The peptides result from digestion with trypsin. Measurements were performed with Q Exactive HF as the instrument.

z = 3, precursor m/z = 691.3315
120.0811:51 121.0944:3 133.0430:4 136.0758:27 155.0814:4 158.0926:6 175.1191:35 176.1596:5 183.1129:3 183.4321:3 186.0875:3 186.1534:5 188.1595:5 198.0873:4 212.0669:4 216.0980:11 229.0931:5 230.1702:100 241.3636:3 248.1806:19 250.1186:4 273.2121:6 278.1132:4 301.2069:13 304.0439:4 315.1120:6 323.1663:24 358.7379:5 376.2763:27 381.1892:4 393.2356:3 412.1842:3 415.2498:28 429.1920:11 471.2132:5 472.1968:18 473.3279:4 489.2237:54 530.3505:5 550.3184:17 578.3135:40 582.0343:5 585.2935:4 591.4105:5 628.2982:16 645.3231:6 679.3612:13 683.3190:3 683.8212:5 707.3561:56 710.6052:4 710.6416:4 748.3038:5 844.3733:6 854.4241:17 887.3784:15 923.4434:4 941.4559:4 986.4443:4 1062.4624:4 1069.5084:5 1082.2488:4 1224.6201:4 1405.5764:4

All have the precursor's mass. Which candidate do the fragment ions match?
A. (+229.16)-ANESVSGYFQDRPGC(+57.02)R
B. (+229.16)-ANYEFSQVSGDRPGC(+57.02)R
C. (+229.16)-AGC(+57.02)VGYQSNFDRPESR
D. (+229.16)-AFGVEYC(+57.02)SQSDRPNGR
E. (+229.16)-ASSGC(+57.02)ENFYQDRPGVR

Pick B, (+229.16)-ANYEFSQVSGDRPGC(+57.02)R.

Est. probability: 99%
Ions assigned:
120.0811: imm F
133.0430: imm C(cam)
136.0758: imm Y
155.0814: int(PG)
158.0926: y1-NH3
175.1191: y1
198.0873: int(SQ-H2O)
216.0980: int(SQ)
230.1702: tag ion
250.1186: int(NY-CO)
273.2121: a1
278.1132: int(NY)
301.2069: b1
315.1120: int(PGC(+57.02))
323.1663: y5²⁺
415.2498: b2
471.2132: y4-H2O
472.1968: y4-NH3
489.2237: y4
550.3184: a3
578.3135: b3
628.2982: y5-NH3
645.3231: y5
679.3612: a4
683.3190: y12²⁺
683.8212: y12²⁺ isotope
707.3561: b4
854.4241: b5
887.3784: y8-NH3
923.4434: b6-H2O
941.4559: b6
986.4443: y9-NH3
1069.5084: b7